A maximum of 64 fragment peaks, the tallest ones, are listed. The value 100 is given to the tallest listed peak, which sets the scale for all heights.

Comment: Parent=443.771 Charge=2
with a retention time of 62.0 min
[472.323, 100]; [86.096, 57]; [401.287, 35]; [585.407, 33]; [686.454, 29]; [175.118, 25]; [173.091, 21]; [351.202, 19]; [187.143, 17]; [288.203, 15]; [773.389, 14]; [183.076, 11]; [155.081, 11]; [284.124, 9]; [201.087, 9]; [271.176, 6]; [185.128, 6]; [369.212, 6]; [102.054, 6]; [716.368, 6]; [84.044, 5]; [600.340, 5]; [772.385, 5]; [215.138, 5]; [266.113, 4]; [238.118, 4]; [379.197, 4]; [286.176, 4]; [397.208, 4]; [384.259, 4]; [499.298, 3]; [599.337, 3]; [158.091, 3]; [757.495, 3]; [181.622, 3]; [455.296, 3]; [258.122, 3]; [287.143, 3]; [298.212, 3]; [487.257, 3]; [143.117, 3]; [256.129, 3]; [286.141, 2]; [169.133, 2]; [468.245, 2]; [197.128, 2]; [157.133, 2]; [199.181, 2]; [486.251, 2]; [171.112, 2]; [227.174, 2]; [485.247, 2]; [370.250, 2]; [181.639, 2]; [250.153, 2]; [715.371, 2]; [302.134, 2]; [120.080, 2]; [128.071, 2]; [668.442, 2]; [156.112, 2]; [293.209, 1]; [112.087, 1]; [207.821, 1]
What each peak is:
- y1, 175.118
- y2, 288.203
- y3, 401.287
- y4, 472.323
- y5, 585.407
- y5^2, 293.209
- y6, 686.454
- y7, 757.495
- b2, 201.087
- b3, 302.134
- b5, 486.251
- b6, 599.337
- y1-NH3, 158.091
- y2-NH3, 271.176
- y3-NH3, 384.259
- y4-NH3, 455.296
- y6-H2O, 668.442
- b2-H2O, 183.076
- b3-H2O, 284.124
- b4-H2O, 397.208
- b5-H2O, 468.245
- a1, 102.054
- a2, 173.091
- int(LA-CO), 157.133
- int(LA), 185.128
- int(TL-CO), 187.143
- int(TL-H2O), 197.128
- int(LL-CO), 199.181
- int(TL), 215.138
- int(LL), 227.174
- int(ATL), 286.176
- int(LAL), 298.212
- imm(E-H2O), 84.044
- imm(L/I), 86.096
- imm(R-NH3), 112.087
First choice: EATLALLR - 0.99
Explained intensity: 78%
Bonds covered: 7 of 7
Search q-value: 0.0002
Peptide ends: one end was not made by the enzyme
Order not shown by the fragments: none

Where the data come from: Taxon: Arabidopsis thaliana. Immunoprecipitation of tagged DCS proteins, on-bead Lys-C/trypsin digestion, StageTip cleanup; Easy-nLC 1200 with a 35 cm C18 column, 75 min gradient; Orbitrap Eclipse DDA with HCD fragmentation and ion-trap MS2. Sample conditions: genotype: DCS2 overexpression (YFP tag); treatment: immunoprecipitation bait DCS2 (YFP tag). The peptides result from digestion with trypsin. Ions fragmented via HCD.